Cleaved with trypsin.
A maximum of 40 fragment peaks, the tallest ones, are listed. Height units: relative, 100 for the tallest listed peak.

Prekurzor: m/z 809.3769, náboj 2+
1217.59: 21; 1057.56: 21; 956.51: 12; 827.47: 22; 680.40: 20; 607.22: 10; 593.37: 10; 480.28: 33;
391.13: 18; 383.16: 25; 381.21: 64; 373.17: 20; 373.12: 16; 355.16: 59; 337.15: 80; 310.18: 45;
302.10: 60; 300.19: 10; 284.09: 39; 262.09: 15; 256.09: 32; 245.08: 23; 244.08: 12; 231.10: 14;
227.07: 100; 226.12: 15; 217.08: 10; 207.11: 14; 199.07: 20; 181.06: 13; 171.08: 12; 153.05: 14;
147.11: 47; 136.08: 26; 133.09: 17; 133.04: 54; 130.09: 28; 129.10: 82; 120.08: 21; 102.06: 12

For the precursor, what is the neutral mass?
1616.739 Da, i.e. (m/z − 1.00728) × 2.

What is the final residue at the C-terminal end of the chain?
The residue is lysine (K).

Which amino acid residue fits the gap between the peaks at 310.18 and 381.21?
The residue matching the gap of 71.03 is alanine (A), residue mass 71.04.

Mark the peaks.
a1 = 102.06; immonium F = 120.08; y1-18 = 129.10; y1-17 = 130.09; immonium C(cam) = 133.04; immonium Y = 136.08; y1 = 147.11; a2 = 217.08; b2-18 = 227.07; internal TE = 231.10; internal C(cam)T-18 = 244.08; b2 = 245.08; internal C(cam)T = 262.09; b3-18 = 284.09; internal SLV = 300.19; b3 = 302.10; y2 = 310.18; internal C(cam)TE-18 = 373.12; y3 = 381.21; b4-18 = 383.16; internal C(cam)TE = 391.13; y4 = 480.28; y5 = 593.37; y6 = 680.40; y7 = 827.47; y8 = 956.51; y9 = 1057.56; y10 = 1217.59

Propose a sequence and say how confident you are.
EN(deam)GVC(cam)TEFSLVAYK
Estimated probability: 95%
Close rivals: -

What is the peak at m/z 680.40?
The ion y6 accounts for m/z 680.40: the last 6 residues (SLVAYK), charge 1+.